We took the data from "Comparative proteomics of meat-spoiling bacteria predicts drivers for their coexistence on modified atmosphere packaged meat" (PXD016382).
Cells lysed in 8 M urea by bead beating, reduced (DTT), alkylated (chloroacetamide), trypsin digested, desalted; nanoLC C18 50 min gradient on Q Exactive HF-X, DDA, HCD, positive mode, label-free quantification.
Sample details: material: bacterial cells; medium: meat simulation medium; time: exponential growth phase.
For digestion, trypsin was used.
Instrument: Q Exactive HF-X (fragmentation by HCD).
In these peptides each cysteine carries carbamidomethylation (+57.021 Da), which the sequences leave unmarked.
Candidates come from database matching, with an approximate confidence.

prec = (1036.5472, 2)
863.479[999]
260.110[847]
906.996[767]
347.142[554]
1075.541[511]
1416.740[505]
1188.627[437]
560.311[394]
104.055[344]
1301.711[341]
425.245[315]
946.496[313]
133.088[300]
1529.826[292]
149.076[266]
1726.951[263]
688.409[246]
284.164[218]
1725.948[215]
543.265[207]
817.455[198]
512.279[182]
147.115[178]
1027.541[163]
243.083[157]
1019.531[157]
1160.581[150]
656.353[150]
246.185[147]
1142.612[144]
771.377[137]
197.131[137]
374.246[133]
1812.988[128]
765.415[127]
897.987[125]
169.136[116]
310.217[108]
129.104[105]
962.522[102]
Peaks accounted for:
m/z 104.055: imm(M)
m/z 129.104: y1-H2O
m/z 147.115: y1
m/z 169.136: internal PV-CO
m/z 197.131: internal PV
m/z 243.083: b2-NH3
m/z 246.185: y2
m/z 260.110: b2
m/z 284.164: internal SPV
m/z 310.217: internal PVL
m/z 347.142: b3
m/z 374.246: y3
m/z 425.245: internal PVLD
m/z 543.265: b5
m/z 560.311: y5
m/z 656.353: b6
m/z 688.409: y6
m/z 765.415: y13++
m/z 771.377: b7
m/z 817.455: y7
m/z 863.479: y15++
m/z 897.987: y16-H2O++
m/z 906.996: y16++
m/z 946.496: y8
m/z 1027.541: p-H2O++
m/z 1075.541: y9
m/z 1188.627: y10
m/z 1301.711: y11
m/z 1416.740: y12
m/z 1529.826: y13
m/z 1725.948: y15
m/z 1726.951: y15 M+1
m/z 1812.988: y16
Suggested sequence: MQSPVLDLLEEEKGEQVK [0.99]
Formula: C89H150N22O32S
Mass error: +14.0 ppm
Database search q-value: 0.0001
Taxon: Carnobacterium divergens
Precursor neutral mass: 2071.080 Da
Order taken from the database: M1-Q2, P4-V5, G14-E15